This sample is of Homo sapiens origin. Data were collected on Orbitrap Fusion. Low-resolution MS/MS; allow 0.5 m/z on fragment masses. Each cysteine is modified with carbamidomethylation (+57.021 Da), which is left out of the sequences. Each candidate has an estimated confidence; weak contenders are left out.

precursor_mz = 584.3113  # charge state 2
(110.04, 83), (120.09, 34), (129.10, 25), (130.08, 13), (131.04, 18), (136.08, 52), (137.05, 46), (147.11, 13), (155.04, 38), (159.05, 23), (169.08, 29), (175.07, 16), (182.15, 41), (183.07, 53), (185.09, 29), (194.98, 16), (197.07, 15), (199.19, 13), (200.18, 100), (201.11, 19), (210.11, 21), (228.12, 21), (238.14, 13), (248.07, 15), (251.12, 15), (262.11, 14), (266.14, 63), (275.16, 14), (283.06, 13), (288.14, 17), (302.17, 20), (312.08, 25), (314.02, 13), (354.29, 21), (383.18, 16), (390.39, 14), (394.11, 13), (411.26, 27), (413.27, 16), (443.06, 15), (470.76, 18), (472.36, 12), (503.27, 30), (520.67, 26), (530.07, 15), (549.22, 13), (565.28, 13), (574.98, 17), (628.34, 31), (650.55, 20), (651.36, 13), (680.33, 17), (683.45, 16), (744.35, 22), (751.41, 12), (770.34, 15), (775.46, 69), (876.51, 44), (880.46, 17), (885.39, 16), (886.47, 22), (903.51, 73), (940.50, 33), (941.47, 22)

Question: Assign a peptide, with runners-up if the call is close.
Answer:
1) QVPVDVVEM(ox)K(+8) (99%)

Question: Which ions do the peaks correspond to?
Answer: 155.04 is y1, 200.18 is a2, 210.11 is b2-H2O, 228.12 is b2, 302.17 is y2, 413.27 is y3-H2O or y7-H2O++, 470.76 is y8++, 530.07 is y4, 744.35 is y6, 940.50 is y8, 941.47 is y8 M+1

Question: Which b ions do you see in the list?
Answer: b2.

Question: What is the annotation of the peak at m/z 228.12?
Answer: Ion: b2. m/z: 228.12. Corresponds to the first 2 residues (QV), charge 1+.

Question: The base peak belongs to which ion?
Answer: That peak, m/z 200.18, is a2: the first 2 residues (QV), charge 1+, minus CO.

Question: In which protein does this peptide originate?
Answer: Eukaryotic translation initiation factor 3 subunit B (EIF3B, P55884), residues 553 to 562.